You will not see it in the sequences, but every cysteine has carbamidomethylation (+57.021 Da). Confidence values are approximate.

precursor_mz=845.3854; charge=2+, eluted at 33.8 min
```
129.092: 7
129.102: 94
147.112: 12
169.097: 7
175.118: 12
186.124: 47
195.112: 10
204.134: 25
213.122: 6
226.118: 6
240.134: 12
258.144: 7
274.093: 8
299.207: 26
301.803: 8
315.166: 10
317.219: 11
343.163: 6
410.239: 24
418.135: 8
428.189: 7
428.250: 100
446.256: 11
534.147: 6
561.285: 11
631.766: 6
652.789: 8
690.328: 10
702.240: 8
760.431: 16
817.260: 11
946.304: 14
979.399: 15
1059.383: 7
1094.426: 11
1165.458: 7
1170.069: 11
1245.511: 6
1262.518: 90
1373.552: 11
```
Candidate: LGKEPADCEEDELGK
Estimated confidence: near certain, 99%
Elemental formula: C69H112N18O29S
Theoretical neutral mass: 1688.7563 Da
Mass error: -0.0 ppm
Observed mass: 1688.756 Da
Ion assignments: b4 = 428.250 | y1-H2O = 129.102 | y11 = 1262.518 | y2-H2O = 186.124 | b3 = 299.207 | y2 = 204.134 | b4-H2O = 410.239 | y8 = 979.399 | KE-H2O internal = 240.134 | y1 = 147.112 | y9 = 1094.426 | y5 = 561.285 | y3 = 317.219 | y4 = 446.256 | b12 = 1373.552 | GKE internal = 315.166 | y6 = 690.328 | PADCEE internal = 702.240 | KE internal = 258.144 | PA internal = 169.097 | y10 = 1165.458 | y11^2 = 631.766 | DCEE internal = 534.147

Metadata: The study covers Bos taurus and Mus musculus. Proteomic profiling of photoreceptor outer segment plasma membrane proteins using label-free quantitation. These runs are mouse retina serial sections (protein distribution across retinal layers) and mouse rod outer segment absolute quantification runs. The sample: material: retina serial section; section number: 3. Digested with trypsin. Peptides were fragmented with HCD and the spectra were recorded on Q Exactive HF.